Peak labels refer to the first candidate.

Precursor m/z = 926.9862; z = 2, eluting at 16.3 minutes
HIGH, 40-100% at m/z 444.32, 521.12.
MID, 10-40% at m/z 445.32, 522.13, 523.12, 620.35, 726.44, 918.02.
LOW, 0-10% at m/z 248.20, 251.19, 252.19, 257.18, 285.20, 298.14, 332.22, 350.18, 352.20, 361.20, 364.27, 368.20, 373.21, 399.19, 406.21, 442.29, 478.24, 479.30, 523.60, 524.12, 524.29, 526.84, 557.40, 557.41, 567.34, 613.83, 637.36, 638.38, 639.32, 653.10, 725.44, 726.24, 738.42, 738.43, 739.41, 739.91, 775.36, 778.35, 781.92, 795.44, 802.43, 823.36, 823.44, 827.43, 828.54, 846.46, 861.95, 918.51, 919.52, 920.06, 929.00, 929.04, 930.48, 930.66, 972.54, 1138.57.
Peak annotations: 248.20 is y_2, 444.32 is y_4, 557.41 is y_5, 828.54 is y_8, 251.19 is b_2, 364.27 is b_3, 479.30 is b_4, 637.36 is b_6, 738.42 is b_7, 795.44 is b_8, 1138.57 is b_11, 521.12 is y_10-H2O 2+, 620.35 is b_6-NH3, 918.02 is prec-H2O 2+, 445.32 is y_4 iso1
Potential peptides:
1) HLIDSATGDDISALPVTK (very strong)
Molecular formula: C80H133N21O29; Precursor mass error: +0.0 ppm; Share of listed intensity explained: 49%; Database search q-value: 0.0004; Protein: Cell division control protein 10 (CDC10, P25342); Taxon: Saccharomyces cerevisiae; Termini: one end was not made by the enzyme; Order not shown by the fragments: H1-L2, S5-A6, S12-A13, P15-V16, T17-K18

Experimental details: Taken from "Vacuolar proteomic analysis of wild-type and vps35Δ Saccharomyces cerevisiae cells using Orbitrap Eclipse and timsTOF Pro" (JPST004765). Source organism: Saccharomyces cerevisiae. Sample details: strain: BY4741; material: isolated vacuoles; genotype: wild type; time: stationary phase. Proteins were subjected to digestion with trypsin. Low-resolution MS/MS; allow 0.5 m/z on fragment masses.